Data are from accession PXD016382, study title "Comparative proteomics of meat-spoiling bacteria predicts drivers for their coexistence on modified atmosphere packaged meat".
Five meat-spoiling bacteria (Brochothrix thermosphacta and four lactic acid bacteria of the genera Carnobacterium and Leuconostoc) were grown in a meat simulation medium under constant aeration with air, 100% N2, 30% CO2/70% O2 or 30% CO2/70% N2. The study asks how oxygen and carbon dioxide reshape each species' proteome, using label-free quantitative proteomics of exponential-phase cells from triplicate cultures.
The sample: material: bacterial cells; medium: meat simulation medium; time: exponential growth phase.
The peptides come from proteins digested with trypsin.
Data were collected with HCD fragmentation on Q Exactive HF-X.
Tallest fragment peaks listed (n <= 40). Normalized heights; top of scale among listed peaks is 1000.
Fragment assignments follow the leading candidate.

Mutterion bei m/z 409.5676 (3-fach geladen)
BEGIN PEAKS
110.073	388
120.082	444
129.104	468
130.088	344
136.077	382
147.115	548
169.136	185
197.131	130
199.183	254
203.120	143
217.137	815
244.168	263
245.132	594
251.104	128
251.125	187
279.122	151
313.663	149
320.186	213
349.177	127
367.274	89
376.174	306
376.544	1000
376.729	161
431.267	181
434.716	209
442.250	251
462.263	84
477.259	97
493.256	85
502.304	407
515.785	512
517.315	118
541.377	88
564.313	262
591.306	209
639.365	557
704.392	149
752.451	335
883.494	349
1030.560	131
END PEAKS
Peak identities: 376.54 = y(10)^3, 217.14 = int(PF-28), 245.13 = int(PF), 639.37 = y(6), 147.12 = y(1), 515.79 = y(9)^2, 129.10 = y(1)-18, 120.08 = immonium F, 502.30 = y(5), 110.07 = immonium H, 883.49 = y(8), 130.09 = y(1)-17, 752.45 = y(7), 376.17 = int(PFM), 564.31 = y(10)^2, 442.25 = y(8)^2, 320.19 = y(6)^2, 169.14 = a(2), 431.27 = y(4), 376.73 = y(7)^2, 1030.56 = y(9), 197.13 = b(2)
Candidate: VPFMIHANGLK
Estimated probability: 0.99
Molecular formula: C57H91N15O13S
Theoretical neutral mass: 1225.6641 Da
Error: +13.7 ppm
Bonds covered: 8 of 10
Measured neutral mass: 1225.681 Da